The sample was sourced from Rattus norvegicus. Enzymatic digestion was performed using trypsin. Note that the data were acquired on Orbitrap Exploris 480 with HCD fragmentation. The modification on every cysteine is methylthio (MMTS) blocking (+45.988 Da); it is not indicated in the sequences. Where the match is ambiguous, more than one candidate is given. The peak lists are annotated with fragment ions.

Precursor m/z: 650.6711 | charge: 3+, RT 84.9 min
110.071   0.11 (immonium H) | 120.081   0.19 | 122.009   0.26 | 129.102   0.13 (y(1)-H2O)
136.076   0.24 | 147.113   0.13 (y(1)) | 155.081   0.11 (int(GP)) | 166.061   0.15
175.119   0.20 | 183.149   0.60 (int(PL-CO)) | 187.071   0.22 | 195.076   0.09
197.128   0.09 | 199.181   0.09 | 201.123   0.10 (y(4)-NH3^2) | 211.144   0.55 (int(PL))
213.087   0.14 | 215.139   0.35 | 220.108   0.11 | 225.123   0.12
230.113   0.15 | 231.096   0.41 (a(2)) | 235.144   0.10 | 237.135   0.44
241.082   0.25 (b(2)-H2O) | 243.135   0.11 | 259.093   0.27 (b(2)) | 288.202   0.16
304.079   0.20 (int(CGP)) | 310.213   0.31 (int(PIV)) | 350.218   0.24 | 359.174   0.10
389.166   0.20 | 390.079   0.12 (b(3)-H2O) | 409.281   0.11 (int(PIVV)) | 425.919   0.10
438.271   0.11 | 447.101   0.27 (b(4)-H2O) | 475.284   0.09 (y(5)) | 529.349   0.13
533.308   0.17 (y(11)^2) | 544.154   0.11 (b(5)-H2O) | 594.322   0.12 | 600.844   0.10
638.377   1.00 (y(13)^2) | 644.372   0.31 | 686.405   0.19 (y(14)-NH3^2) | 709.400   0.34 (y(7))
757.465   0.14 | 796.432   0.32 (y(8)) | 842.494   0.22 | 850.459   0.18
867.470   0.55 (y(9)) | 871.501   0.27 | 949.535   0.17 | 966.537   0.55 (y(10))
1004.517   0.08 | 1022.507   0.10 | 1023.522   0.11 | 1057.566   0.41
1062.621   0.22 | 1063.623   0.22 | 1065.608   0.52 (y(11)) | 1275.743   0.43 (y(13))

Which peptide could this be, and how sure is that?
1. EECGPLPIVVASPHGALSK: 0.99

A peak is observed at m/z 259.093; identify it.
m/z 259.093 = b(2); the first 2 residues (EE), charge 1+.

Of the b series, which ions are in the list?
b2.

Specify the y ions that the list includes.
y1, y5, y7, y8, y9, y10, y11 and y13.

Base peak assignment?
The ion observed at m/z 638.377 is y(13)^2. It represents the last 13 residues (PIVVASPHGALSK), charge 2+.